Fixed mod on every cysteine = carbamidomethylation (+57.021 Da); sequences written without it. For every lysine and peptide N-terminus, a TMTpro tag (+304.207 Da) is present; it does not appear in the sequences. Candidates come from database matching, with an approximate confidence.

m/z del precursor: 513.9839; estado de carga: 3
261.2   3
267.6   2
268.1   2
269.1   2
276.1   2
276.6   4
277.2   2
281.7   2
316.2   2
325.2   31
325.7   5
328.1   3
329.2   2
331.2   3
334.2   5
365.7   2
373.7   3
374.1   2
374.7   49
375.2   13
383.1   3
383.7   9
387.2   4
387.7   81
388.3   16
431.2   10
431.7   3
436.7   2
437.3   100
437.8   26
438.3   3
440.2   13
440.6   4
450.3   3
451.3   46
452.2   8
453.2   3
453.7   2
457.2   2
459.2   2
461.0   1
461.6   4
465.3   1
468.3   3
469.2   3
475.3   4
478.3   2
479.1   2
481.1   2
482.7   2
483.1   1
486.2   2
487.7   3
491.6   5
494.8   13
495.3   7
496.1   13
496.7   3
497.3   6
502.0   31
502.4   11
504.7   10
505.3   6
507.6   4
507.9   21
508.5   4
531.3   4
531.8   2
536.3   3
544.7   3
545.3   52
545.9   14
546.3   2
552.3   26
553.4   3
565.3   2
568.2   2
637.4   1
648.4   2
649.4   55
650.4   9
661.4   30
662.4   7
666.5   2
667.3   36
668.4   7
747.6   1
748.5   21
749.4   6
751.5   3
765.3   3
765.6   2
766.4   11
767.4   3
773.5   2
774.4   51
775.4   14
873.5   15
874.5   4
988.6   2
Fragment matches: 451.3 is y1 | 552.3 is y2 | 667.3 is y3 | 766.4 is y4 | 383.7 is y4++ | 440.2 is y5++ | 475.3 is b2 | 661.4 is b3 | 774.4 is b4 | 387.7 is b4++ | 873.5 is b5 | 437.3 is b5++ | 988.6 is b6 | 494.8 is b6++ | 545.3 is b7++ | 431.2 is y5-H2O++ | 375.2 is y4-NH3++ or y4-H2O++ | 507.9 is prec-H2O+++ | 452.2 is y1 M+1 | 553.4 is y2 M+1 | 662.4 is b3 M+1 | 668.4 is y3 M+1 | 767.4 is y4 M+1 | 775.4 is b4 M+1 | 874.5 is b5 M+1
Best match: AVWIVDTK (0.99)
Mods: only the fixed ones
Molecular formula: C60[13C]14H120N12[15N]4O18
Source protein: Small ribosomal subunit protein uS2 (rpsB, A0A291QG86)
Species: Streptomyces formicae
Measured neutral mass: 1538.930 Da
Peptide ends: one end was not made by the enzyme
Residues whose order the peaks leave open: A1-V2

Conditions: The sample derives from Streptomyces formicae. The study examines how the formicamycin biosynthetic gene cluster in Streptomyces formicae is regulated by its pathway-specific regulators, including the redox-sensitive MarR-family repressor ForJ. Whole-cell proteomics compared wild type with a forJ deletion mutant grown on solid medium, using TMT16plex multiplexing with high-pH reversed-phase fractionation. Conditions of this sample: material: whole-cell biomass; medium: SFM agar; time: 5 days growth. Digestion: trypsin. Peptides were fragmented with CID and the spectra were recorded on Orbitrap Eclipse. Expect fragment mass errors of up to 0.5 m/z.